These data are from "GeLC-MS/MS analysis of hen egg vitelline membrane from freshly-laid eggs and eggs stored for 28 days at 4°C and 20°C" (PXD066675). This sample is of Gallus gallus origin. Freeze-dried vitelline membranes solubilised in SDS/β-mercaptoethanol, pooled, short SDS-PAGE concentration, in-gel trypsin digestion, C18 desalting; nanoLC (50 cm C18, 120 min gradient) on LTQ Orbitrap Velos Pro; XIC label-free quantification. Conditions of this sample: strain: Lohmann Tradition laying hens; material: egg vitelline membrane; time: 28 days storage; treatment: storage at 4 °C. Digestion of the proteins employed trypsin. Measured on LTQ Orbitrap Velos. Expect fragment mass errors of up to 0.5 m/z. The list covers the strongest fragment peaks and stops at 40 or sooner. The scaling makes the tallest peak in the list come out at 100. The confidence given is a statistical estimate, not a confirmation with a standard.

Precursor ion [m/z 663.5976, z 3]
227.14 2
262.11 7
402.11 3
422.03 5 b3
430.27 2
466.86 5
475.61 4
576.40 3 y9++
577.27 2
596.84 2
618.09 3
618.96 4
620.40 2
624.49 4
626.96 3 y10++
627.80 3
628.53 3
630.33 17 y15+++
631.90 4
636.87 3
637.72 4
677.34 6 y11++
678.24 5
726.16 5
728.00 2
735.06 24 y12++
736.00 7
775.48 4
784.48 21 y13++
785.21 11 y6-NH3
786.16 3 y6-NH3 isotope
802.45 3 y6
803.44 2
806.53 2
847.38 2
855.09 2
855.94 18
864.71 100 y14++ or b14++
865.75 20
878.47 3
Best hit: TC(cam)C(cam)VDTTSDFHTC(pam)QDK
P(correct): 0.65